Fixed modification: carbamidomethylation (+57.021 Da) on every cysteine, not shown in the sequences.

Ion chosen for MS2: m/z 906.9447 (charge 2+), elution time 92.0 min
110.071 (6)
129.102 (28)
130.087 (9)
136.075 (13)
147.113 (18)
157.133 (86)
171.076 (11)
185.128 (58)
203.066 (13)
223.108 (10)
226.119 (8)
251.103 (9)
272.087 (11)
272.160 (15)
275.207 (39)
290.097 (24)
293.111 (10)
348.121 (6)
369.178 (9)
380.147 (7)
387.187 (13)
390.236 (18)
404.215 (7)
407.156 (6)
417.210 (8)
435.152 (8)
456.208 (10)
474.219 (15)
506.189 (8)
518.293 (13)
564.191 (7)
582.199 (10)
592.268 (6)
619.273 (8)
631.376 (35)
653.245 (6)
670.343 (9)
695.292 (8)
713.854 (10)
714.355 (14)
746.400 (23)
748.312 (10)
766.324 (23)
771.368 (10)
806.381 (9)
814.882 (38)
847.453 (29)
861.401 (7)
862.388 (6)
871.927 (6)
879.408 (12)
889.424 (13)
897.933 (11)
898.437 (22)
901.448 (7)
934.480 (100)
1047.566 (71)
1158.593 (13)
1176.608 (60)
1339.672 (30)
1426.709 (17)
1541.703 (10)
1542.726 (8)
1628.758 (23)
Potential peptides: {"ALSDSYELSTDLQDKK": "high"}
Modifications: none; Molecular formula: C77H125N19O31; Error: -2.2 ppm; Bond coverage: 14 of 15; Protein match: IQ motif and SEC7 domain-containing protein 2 (IQSEC2, Q5JU85); Protein positions: 318-333
Matched peaks: y1 = 147.113, y2 = 275.207, y3 = 390.236, y4 = 518.293, y5 = 631.376, y6 = 746.400, y7 = 847.453, y8 = 934.480, y9 = 1047.566, y10 = 1176.608, y11 = 1339.672, y11++ = 670.343, y12 = 1426.709, y12++ = 713.854, y13++ = 771.368, y14 = 1628.758, y14++ = 814.882, b2 = 185.128, b3 = 272.160, b4 = 387.187, b5 = 474.219, b7 = 766.324, b8 = 879.408, y1-H2O = 129.102, y1-NH3 = 130.087, y10-H2O = 1158.593, b4-H2O = 369.178, b5-H2O = 456.208, b6-H2O = 619.273, b7-H2O = 748.312, b8-H2O = 861.401, a2 = 157.133, precursor-H2O++ = 897.933, precursor-NH3++ = 898.437, SD internal = 203.066, SY-CO internal = 223.108, SY internal = 251.103, SDS-H2O internal = 272.087, SDS internal = 290.097, YE internal = 293.111, SYE internal = 380.147, imm Y = 136.075, y12++ 13C = 714.355

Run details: Material from Homo sapiens was analysed. Recorded for this sample: material: brain; extract: sarkosyl-insoluble fraction; method: label-free LC-MS/MS, Q Exactive Plus. Protease: trypsin. Which fragmentation method? HCD.